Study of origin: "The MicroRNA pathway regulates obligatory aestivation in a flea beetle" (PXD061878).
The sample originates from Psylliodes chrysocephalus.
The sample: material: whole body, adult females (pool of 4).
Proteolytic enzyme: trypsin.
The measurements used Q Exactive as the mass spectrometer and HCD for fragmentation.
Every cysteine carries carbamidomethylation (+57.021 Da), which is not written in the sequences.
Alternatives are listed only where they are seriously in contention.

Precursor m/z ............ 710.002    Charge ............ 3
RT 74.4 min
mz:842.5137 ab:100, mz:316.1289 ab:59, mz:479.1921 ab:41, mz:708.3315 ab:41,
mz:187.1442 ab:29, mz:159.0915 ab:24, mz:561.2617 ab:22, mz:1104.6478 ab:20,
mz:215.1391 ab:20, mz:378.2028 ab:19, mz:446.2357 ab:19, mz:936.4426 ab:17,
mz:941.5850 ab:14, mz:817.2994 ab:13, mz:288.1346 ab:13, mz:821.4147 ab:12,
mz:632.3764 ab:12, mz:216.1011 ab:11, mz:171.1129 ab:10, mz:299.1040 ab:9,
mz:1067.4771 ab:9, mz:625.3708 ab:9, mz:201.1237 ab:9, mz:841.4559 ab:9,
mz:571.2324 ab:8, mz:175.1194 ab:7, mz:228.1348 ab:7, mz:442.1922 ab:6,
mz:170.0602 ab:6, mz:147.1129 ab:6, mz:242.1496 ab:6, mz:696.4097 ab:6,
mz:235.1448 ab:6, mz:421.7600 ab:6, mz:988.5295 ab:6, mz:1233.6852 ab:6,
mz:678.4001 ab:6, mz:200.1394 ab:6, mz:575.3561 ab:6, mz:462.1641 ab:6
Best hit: TIYLPTNEEMDIFDAAER [high, 99%]
Mods: none
Monoisotopic mass: 2126.9830 Da
Intensity explained: 33%
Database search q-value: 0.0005
Protein: Cytoplasmic aconitate hydratase (PSYICH_LOCUS13773, A0A9P0DBD9)
Location: 746-763
Measured neutral mass: 2126.984 Da
Order taken from the database: T1-I2, L4-E9, A15-E17
Assignments:
175.1194	y1+
187.1442	a2+
215.1391	b2+
378.2028	b3+
442.1922	internal PTNE
446.2357	y4+
561.2617	y5+
571.2324	internal PTNEE
708.3315	y6+
821.4147	y7+
936.4426	y8+
1067.4771	y9+